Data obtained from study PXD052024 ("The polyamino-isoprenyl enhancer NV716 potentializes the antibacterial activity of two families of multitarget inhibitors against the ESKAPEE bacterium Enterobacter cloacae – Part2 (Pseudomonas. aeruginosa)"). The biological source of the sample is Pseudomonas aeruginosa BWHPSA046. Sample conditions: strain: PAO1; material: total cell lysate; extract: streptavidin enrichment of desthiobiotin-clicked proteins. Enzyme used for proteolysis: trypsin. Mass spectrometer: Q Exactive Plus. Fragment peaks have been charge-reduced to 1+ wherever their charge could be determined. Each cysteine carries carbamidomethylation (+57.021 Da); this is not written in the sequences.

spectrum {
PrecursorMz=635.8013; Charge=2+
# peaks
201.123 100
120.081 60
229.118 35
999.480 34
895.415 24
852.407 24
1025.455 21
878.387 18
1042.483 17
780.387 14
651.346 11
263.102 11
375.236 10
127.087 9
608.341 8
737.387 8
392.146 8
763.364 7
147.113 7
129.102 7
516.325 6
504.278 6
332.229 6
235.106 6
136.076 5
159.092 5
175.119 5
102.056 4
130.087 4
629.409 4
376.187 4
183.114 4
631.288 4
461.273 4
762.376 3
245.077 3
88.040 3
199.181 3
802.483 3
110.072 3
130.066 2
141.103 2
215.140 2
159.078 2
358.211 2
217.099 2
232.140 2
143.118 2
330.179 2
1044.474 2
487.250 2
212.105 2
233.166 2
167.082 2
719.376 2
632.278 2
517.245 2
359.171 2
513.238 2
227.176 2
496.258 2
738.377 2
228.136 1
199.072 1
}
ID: DLFDEFEGK(carb)K
Assignment confidence: 0.90
Mass error: +0.2 ppm
Backbone bonds with an ion: 7 of 9
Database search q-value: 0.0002
Residues the ladder does not order: D1-L2, G8-K9
Peak assignments: 88.040 [a1] | 102.056 [imm E] | 120.081 [imm F] | 129.102 [y1-H2O] | 130.087 [y1-NH3] | 147.113 [y1] | 201.123 [a2] | 229.118 [b2] | 235.106 [internal-FD-CO] | 245.077 [internal-DE] | 263.102 [internal-FD] | 358.211 [y3-NH3] | 375.236 [y3] | 376.187 [b3] | 392.146 [internal-FDE] | 487.250 [y4-NH3] | 504.278 [y4] | 513.238 [y8-NH3++] | 651.346 [y5] | 762.376 [y6-H2O] | 763.364 [y6-NH3] | 780.387 [y6] | 878.387 [y7-NH3] | 895.415 [y7] | 1025.455 [y8-NH3] | 1042.483 [y8]